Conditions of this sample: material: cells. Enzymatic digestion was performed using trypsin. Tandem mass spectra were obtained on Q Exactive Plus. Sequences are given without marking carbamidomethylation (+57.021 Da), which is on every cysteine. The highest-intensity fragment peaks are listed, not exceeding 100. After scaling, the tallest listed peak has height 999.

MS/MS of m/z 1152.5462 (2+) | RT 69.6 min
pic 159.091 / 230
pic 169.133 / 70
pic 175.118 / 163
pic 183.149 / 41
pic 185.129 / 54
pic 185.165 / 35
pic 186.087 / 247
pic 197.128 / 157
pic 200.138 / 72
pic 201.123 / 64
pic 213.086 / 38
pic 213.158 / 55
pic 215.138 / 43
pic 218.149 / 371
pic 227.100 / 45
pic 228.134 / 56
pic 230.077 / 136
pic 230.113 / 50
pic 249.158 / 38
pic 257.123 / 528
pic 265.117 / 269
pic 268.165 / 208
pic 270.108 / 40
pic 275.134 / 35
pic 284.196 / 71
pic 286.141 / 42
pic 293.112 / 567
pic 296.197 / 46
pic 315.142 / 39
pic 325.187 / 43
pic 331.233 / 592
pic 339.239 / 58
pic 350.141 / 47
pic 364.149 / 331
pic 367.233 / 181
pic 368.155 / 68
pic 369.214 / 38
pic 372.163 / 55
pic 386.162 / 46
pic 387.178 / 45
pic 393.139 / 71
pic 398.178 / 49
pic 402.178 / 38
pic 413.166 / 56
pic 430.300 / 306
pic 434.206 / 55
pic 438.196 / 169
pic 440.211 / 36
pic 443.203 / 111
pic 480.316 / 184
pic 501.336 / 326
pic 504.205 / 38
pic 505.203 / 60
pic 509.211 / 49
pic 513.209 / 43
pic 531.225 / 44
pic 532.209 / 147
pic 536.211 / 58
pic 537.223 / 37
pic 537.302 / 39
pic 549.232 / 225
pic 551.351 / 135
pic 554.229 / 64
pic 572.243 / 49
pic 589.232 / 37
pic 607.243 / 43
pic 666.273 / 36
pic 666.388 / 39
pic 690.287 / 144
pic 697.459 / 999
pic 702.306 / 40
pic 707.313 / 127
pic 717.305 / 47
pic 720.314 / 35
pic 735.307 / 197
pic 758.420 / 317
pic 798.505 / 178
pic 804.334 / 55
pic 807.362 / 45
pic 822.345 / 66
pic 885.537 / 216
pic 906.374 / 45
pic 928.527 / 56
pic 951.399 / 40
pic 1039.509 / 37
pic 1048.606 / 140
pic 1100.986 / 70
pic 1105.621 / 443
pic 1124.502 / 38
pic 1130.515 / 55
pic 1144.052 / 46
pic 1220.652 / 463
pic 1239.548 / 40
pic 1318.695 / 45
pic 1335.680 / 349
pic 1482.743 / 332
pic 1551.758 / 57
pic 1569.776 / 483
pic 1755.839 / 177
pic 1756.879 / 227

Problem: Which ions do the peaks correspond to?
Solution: 159.091: imm(W), 169.133: int. PV-CO, 185.129: int. LA, 185.165: int. VL-CO, 186.087: int. GQ, 197.128: int. PV, 200.138: y2-H2O, 201.123: y2-NH3, 213.158: int. VL, 218.149: y2, 257.123: int. AGQ, 265.117: a2, 268.165: int. PVA, 284.196: int. AVL, 286.141: int. STP, 293.112: b2, 315.142: int. QW, 331.233: y3, 364.149: b3, 367.233: int. PVAV, 369.214: int. TPVA, 372.163: int. GQW, 402.178: int. QWS, 430.300: y4, 443.203: int. AGQW, 480.316: int. PVAVL, 501.336: y5, 536.211: int. WSFD, 549.232: b5, 551.351: int. PVAVLA, 697.459: y7, 707.313: a6, 735.307: b6, 798.505: y8, 804.334: b7-H2O, 822.345: b7, 885.537: y9, 951.399: b8-H2O, 1048.606: y10, 1105.621: y11, 1220.652: y12, 1335.680: y13, 1482.743: y14, 1551.758: y15-H2O, 1569.776: y15, 1755.839: y16

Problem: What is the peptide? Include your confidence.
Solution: YEAGQWSFDN[Deamidated]GYSTPVAVLAK
Confidence in the match: 0.99

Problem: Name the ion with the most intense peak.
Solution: Identity of m/z 697.459: y7 - the last 7 residues (PVAVLAK), charge 1+.

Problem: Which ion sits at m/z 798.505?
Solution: m/z: 798.505 | Ion: y8 | Description: the last 8 residues (TPVAVLAK), charge 1+

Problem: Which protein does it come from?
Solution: Proteasome alpha 1 subunit (PHATRDRAFT_53939, B7FRJ8), residues 93 to 113.